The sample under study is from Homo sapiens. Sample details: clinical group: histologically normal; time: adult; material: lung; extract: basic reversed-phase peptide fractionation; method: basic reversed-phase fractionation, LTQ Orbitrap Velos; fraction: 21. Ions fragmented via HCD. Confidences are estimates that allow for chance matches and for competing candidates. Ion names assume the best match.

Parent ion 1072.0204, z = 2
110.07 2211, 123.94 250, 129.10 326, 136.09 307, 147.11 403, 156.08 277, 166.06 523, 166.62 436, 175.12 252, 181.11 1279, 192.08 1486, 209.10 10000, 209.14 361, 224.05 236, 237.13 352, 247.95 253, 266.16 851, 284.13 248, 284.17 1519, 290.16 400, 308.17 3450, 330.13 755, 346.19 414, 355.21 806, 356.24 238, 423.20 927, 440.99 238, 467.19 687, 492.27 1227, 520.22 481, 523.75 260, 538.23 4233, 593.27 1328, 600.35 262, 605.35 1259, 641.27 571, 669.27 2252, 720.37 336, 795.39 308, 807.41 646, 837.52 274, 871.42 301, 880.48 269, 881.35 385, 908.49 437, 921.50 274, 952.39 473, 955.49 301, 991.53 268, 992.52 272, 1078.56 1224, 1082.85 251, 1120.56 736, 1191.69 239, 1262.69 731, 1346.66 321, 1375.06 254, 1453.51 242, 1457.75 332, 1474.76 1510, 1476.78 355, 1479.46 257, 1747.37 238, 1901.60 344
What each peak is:
147.11: y1 +K
284.17: y2 +H
355.21: y3 +A
492.27: y4 +H
605.35: y5 +L
807.41: y7 +SD
991.53: y9 +AL
1078.56: y10 +S
1262.69: y12 +AL
1474.76: y14 +PN[Deamidated]
209.10: b2 +AH
308.17: b3 +V
423.20: b4 +D
538.23: b5 +D
669.27: b6 +M
881.35: b8 +PN[Deamidated]
952.39: b9 +A
129.10: y1-18
266.16: y2-18
1457.75: y14-17
290.16: b3-18
520.22: b5-18
181.11: a2
641.27: a6
209.14: HV-28 internal
237.13: HV internal
284.13: PN[Deamidated]A internal
330.13: VDD internal
467.19: HVDD internal
110.07: imm. H
Best hit: AHVDDMPN[Deamidated]ALSALSDLHAHK, 99%
PTMs: deamidation on N8 | Molecular formula: C91H143N27O31S | Calculated monoisotopic mass: 2142.0164 Da | Precursor error: +4.6 ppm | Explained intensity: 76% | Source protein: Hemoglobin subunit alpha (HBA1, P69905) | Residues: 72-91 | Taxon: Homo sapiens | Precursor neutral mass: 2142.026 Da | Residues whose order the peaks leave open: A1-H2, P7-N8, A12-L13, S14-D15